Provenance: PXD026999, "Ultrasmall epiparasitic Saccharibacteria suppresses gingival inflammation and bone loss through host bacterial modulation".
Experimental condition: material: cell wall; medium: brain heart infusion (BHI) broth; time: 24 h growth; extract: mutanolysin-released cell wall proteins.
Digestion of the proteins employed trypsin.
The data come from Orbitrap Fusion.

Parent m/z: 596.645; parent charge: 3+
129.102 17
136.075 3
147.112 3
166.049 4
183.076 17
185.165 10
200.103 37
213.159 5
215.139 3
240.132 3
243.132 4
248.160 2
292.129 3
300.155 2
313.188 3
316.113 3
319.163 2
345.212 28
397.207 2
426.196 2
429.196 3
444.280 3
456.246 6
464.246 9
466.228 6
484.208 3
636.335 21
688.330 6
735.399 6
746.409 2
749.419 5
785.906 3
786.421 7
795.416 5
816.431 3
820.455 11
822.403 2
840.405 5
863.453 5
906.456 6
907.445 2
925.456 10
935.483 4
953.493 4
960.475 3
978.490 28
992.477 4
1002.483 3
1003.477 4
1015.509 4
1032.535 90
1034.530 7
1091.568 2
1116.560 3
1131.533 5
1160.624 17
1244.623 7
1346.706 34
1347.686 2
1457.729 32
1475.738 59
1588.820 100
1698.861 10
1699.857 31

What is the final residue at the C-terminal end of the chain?
K, lysine.

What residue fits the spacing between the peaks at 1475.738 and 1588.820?
The step is 113.082; leucine or isoleucine (L/I) has residue mass 113.084 and matches it.

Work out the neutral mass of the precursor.
A neutral mass of 1786.913 Da follows from (m/z − 1.00728) × 3.

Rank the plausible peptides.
{"AQIEGEKPDAIYQPTK": "99%"}

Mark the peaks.
y1-H2O = 129.102, immonium Y = 136.075, y1 = 147.112, b2-NH3 = 183.076, b2 = 200.103, int IE-CO = 215.139, int IE = 243.132, y2 = 248.160, int YQ = 292.129, int IEG = 300.155, b3 = 313.188, int EGE = 316.113, y3 = 345.212, int PDAI = 397.207, int IEGE = 429.196, y4-NH3 = 456.246, y5 = 636.335, int PDAIYQ = 688.330, y6 = 749.419, y14-H2O(2+) = 785.906, y7 = 820.455, y8 = 935.483, y9-NH3 = 1015.509, y9 = 1032.535, y10 = 1160.624, y13-H2O = 1457.729, y13 = 1475.738, y14 = 1588.820, y15-H2O = 1698.861, y15-NH3 = 1699.857

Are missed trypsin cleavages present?
None present.